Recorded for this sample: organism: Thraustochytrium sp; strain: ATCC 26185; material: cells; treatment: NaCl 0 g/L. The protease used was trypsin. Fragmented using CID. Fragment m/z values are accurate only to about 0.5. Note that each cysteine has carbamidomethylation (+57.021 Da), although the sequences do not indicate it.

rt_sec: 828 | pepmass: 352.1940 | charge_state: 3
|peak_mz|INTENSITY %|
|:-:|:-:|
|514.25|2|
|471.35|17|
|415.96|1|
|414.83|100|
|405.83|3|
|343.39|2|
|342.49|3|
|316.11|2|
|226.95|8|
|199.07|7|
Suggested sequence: ILGASVDHSR, probability 90%
PTMs: none
Calculated mass: 1053.5567 Da
Cleavages seen: 3 of 9
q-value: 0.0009
Neutral mass: 1053.560 Da
Peak labels: b2 226.95, y6-NH3(2+) 342.49, y8-H2O(2+) 405.83, y8(2+) 414.83, y9(2+) 471.35, y4 514.25